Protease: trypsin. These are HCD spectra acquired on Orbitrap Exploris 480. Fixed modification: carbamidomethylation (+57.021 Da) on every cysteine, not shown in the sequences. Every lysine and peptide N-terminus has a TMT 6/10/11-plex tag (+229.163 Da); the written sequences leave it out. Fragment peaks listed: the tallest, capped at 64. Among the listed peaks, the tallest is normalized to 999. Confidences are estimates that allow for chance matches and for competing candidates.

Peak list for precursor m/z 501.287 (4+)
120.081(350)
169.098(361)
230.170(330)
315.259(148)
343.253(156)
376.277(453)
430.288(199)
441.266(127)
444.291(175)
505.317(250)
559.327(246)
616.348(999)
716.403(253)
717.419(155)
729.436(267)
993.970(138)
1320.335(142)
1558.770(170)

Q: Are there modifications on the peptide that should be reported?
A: No reportable modification.

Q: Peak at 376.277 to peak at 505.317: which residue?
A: Gap: 129.040 | Match: glutamate (E) | Residue mass: 129.043

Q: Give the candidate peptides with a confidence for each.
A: {"ISEGLPALEFPNEK": "very strong"}

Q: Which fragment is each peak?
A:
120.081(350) F immonium
169.098(361) PA internal
230.170(330) cleaved tag
315.259(148) a1
343.253(156) b1
376.277(453) y1
430.288(199) b2
441.266(127) none
444.291(175) none
505.317(250) y2
559.327(246) b3
616.348(999) b4
716.403(253) y4
717.419(155) none
729.436(267) b5
993.970(138) none
1320.335(142) none
1558.770(170) none